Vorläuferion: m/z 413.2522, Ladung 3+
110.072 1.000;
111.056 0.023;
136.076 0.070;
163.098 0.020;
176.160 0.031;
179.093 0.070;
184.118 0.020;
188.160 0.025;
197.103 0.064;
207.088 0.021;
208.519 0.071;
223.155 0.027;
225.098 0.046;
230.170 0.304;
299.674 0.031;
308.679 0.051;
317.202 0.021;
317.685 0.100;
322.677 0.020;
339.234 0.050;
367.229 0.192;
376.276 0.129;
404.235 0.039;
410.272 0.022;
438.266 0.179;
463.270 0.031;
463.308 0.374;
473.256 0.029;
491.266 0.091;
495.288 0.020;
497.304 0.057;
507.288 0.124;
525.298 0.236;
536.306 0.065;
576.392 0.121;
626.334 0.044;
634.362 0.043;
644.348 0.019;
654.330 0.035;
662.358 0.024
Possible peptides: {"(+229.16)-HASHISK(+229.16)": "almost certain, 99%"}
Modified residues: a TMT 6/10/11-plex tag on the N-terminus and a TMT 6/10/11-plex tag on K7
Chemical formula: C49[13C]8H94N14[15N]2O14
Monoisotopic mass: 1236.7344 Da
Error: +0.3 ppm
Bonds covered: 6 of 6
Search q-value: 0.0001
Source protein: Poly [ADP-ribose] polymerase 1 (PARP1, P09874)
Position in protein: 934-940
Taxon: Homo sapiens
Observed mass: 1236.735 Da
Assigned peaks:
m/z 110.072: Imm-H
m/z 184.118: b1++
m/z 197.103: int(SH-CO)
m/z 207.088: int(SH-H2O)
m/z 223.155: y2-H2O++
m/z 225.098: int(SH)
m/z 230.170: whole tag
m/z 322.677: b4-H2O++
m/z 339.234: a1
m/z 367.229: b1
m/z 376.276: y1
m/z 410.272: a2
m/z 438.266: b2
m/z 463.308: y2
m/z 497.304: a3
m/z 507.288: b3-H2O
m/z 525.298: b3
m/z 576.392: y3
m/z 634.362: a4
m/z 644.348: b4-H2O
m/z 662.358: b4

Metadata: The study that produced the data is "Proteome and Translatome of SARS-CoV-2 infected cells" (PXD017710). Derived from Homo sapiens. The sample: run type: fraction series; material: cells; fraction: 8. The digest was prepared with trypsin. Spectra were acquired by HCD fragmentation; the instrument was Q Exactive HF.